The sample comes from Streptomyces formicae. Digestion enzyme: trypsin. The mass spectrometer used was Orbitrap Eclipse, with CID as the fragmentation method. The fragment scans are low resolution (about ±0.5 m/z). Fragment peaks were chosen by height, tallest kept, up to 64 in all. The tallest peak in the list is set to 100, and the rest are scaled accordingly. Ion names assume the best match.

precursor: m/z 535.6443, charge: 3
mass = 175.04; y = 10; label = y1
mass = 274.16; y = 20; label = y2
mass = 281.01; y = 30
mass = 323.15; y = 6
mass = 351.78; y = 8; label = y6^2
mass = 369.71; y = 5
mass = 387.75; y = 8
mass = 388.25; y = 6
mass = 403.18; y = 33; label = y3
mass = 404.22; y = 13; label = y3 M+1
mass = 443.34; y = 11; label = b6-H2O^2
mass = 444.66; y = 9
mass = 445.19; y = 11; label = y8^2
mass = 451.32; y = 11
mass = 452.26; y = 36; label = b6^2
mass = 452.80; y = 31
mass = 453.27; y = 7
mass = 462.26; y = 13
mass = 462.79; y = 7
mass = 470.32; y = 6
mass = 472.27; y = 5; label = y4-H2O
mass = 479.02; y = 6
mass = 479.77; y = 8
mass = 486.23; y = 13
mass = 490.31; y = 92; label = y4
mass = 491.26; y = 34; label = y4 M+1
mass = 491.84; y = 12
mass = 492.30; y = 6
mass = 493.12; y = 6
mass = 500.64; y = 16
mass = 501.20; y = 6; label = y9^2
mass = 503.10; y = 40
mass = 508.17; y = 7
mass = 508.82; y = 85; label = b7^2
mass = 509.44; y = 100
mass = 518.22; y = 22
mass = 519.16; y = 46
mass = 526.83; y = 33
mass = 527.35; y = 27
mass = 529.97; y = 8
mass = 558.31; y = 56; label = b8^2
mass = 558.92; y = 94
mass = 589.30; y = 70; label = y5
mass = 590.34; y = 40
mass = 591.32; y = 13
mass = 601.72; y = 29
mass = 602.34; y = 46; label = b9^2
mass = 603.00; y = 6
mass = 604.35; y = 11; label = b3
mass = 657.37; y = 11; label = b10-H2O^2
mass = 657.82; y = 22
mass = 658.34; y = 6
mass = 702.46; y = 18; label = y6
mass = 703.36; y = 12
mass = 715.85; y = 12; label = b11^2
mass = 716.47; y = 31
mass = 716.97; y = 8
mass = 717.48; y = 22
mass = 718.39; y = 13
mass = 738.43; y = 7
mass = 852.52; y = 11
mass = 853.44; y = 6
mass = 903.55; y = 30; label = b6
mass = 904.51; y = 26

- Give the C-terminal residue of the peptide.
  Arginine (R)

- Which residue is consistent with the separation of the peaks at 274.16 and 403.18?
  Gap of 129.02 observed, consistent with residue mass 129.04 for glutamate (E).

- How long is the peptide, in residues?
  It contains 12 residues.

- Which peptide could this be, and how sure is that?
  (+304.21)-ELGLGELVSEVR
Match confidence: 0.99
Competing matches: none found

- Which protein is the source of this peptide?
  YbaK/aminoacyl-tRNA synthetase-associated domain-containing protein (KY5_3358, A0A291QA28), residues 18 to 29.

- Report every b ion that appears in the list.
  b3, b6, b7, b8, b9 and b11.

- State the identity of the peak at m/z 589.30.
  At m/z 589.30: y5, corresponding to the last 5 residues (VSEVR), charge 1+.

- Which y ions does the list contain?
  y1, y2, y3, y4, y5, y6, y8 and y9.